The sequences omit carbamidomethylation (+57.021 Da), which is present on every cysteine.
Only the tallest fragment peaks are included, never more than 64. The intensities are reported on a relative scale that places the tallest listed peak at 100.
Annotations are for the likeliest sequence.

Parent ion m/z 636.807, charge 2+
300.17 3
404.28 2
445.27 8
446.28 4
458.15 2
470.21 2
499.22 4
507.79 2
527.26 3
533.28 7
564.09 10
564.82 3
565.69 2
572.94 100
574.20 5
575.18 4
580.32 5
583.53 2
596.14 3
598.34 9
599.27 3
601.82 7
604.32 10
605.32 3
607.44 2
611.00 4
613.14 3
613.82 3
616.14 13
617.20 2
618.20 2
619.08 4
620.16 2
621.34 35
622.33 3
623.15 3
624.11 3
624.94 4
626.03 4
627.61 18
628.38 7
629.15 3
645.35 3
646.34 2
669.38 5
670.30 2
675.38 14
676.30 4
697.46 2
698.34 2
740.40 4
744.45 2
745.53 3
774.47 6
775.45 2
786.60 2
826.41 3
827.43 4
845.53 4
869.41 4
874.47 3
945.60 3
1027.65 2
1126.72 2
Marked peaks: {"y3 +QEK": 404.28, "y4 +E": 533.28, "y5 +A": 604.32, "y6 +A": 675.38, "y7 +V": 774.47, "y8 +A": 845.53, "y11++ +PSD": 572.94, "b6": 499.22, "b7 +V": 598.34, "b8 +A": 669.38, "b9 +A": 740.40, "b10 +E": 869.41, "y8-H2O": 827.43, "y11-H2O++": 564.09, "b7-H2O": 580.32, "prec-H2O++": 627.61, "b7 isotope": 599.27, "y5 isotope": 605.32, "b8 isotope": 670.30, "y6 isotope": 676.30, "y7 isotope": 775.45}
First choice: GAPSDAVAAEQEK (prob. 0.99)
Chemical formula: C52H85N15O22
Calculated monoisotopic mass: 1271.5994 Da
Bonds covered: 7 of 12
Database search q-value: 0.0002
Neutral mass: 1271.599 Da

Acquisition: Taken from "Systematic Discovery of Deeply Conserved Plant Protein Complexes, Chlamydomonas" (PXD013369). Sample species: Chlamydomonas reinhardtii. Native lysis (liquid N2 grinding, freeze-thaw, NP40 buffer, sonication) or CelLytic PN nuclear extraction; SEC (BioSep-SEC-s4000) or mixed-bed ion exchange (PolyWAX-PolyWAX-PolyCAT); trypsin digestion (SP3 or in solution); C18 desalting; 75 min topspeed CID LC-MS/MS on Orbitrap Fusion or Fusion Lumos. Recorded for this sample: run type: fraction series; strain: UTEX 2337 (cell wall-less); material: whole cells; extract: nuclear extract (CelLytic PN kit); method: size exclusion fractionation (BioSep-SEC-s4000), Orbitrap Fusion; fraction: 27. enzyme=trypsin. Expect fragment mass errors of up to 0.5 m/z.